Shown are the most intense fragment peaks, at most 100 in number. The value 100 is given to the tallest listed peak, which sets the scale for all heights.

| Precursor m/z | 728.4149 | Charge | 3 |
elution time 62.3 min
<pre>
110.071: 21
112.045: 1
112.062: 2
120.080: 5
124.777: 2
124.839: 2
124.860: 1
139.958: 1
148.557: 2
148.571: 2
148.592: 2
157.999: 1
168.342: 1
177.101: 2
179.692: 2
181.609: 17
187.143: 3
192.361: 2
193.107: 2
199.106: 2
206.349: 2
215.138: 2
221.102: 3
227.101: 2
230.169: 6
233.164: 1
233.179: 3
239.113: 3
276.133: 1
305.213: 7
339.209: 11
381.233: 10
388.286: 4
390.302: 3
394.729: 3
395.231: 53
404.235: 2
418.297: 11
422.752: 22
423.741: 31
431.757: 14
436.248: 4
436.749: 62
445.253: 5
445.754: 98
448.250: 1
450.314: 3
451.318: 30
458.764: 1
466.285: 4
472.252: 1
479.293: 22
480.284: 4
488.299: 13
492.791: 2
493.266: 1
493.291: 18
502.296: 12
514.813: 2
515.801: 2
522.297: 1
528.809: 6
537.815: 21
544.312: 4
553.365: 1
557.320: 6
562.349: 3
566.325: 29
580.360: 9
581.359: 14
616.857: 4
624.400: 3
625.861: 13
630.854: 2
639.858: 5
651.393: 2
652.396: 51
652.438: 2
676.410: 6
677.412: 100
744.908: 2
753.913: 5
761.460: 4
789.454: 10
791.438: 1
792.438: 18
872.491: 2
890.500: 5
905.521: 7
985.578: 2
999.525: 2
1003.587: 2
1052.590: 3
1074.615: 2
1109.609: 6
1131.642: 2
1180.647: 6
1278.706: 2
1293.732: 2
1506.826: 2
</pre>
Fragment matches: y1+ = 451.318, y2+ = 580.360, y3+ = 677.412, y3++ = 339.209, y4+ = 792.438, y5+ = 905.521, y6+ = 1052.590, y7+ = 1109.609, y8+ = 1180.647, y9+ = 1293.732, b1+ = 418.297, b2+ = 581.359, b3+ = 652.396, b4+ = 789.454, b4++ = 395.231, b5+ = 890.500, b5++ = 445.754, b6+ = 1003.587, b6++ = 502.296, b7+ = 1074.615, b7++ = 537.815, b8+ = 1131.642, b8++ = 566.325, b9+ = 1278.706, b9++ = 639.858, b11+ = 1506.826, b11++ = 753.913, y2-H2O+ = 562.349, b5-H2O+ = 872.491, b5-H2O++ = 436.749, b6-H2O+ = 985.578, b6-H2O++ = 493.291, b7-H2O++ = 528.809, b8-H2O++ = 557.320, b9-H2O++ = 630.854, b11-H2O++ = 744.908, a1+ = 390.302, a2+ = 553.365, a3+ = 624.400, a4+ = 761.460, internal-TI-CO = 187.143, internal-PE-CO = 199.106, internal-TI = 215.138, internal-HT-H2O = 221.102, internal-PE = 227.101, internal-HT = 239.113, internal-AGF = 276.133, immonium H = 110.071, immonium F = 120.080, cleaved tag = 305.213
Top candidate: [+304.2071]-LYAHTIAGFLDPEK[+304.2071]
Conf.: high
Chemical formula: C90[13C]14H161N19[15N]4O27; Calculated monoisotopic mass: 2182.2283 Da; Bonds covered: 13 of 13; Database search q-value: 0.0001; Protein match: RNA polymerase II subunit A C-terminal domain phosphatase (CTDP1, Q9Y5B0); Organism: Homo sapiens; Precursor neutral mass: 2182.223 Da

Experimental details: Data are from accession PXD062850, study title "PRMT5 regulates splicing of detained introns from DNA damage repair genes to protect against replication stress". The specimen is from Homo sapiens. The sample: material: Merkel cell carcinoma cells. Proteins were digested with trypsin. Which instrument and fragmentation? Orbitrap Eclipse and HCD.